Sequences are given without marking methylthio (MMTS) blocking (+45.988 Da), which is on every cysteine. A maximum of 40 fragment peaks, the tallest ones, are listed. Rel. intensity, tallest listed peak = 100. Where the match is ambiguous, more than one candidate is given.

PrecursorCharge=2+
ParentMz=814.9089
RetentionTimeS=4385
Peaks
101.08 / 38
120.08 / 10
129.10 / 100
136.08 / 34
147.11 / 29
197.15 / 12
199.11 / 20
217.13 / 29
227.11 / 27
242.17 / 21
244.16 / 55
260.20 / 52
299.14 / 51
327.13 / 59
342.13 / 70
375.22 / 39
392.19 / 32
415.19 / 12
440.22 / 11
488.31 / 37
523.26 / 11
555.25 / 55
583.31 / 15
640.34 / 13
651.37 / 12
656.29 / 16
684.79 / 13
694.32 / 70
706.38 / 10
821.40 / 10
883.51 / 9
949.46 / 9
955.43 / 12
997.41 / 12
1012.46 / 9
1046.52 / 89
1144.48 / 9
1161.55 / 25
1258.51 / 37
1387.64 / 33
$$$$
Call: KLPEDPGADTVDFPK [99%]
Modifications: none | Monoisotopic mass: 1627.8094 Da | Share of listed intensity explained: 33% | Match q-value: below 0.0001 | Order not fixed by the main ion series: K1-L2, P3-E4, G7-A8, T10-P14
Matched peaks: 120.08 F immonium, 129.10 y1-H2O, 147.11 y1, 583.31 b5, 694.32 y13²⁺, 706.38 y6, 821.40 y7, 949.46 y9, 1046.52 y10, 1161.55 y11, 1387.64 y13

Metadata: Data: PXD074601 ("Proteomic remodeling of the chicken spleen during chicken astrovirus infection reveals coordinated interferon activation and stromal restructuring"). The sample was taken from Gallus gallus. Recorded for this sample: strain: specific-pathogen-free White Leghorn; material: spleen; time: 4 days post-infection. The proteins had been digested by trypsin. Instrument | Q Exactive.